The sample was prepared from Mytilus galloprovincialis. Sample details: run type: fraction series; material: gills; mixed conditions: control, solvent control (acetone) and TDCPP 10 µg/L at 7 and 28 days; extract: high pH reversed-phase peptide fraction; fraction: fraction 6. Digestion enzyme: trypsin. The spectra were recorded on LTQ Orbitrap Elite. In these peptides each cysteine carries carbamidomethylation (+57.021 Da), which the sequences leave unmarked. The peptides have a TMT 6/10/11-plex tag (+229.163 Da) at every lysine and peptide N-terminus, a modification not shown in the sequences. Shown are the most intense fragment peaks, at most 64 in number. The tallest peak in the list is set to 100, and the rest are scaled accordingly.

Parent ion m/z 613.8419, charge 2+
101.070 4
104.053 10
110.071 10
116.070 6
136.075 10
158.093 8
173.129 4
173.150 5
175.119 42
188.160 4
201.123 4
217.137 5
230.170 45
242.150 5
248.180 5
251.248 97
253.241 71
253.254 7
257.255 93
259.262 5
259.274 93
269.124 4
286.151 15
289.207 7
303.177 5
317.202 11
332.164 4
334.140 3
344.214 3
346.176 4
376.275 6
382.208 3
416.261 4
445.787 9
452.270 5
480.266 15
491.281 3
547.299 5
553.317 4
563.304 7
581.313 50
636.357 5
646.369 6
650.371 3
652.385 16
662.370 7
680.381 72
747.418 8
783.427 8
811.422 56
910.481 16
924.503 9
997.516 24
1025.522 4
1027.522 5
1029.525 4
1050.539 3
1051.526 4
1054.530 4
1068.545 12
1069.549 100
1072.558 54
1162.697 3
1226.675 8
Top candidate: SYTVMLQR
Match probability: 0.99
Alternatives: nothing close
Modified residues: only the fixed ones | Calculated monoisotopic mass: 1225.6692 Da | Bonds covered: 7 of 7 | Observed mass: 1225.669 Da
Peak assignments:
  680.381 b4
  811.422 b5
  581.313 b3
  230.170 cleaved tag
  175.119 y1
  652.385 a4
  910.481 y7
  480.266 b2
  286.151 y2-17
  317.202 b1
  104.053 immonium M
  136.075 immonium Y
  924.503 b6
  783.427 a5
  747.418 y6
  1226.675 parent
  158.093 y1-17
  563.304 b3-18
  662.370 b4-18
  289.207 a1
  646.369 y5
  452.270 a2
  547.299 y4
  303.177 y2
  553.317 a3
  332.164 int. TVM
  416.261 y3
  101.070 immonium Q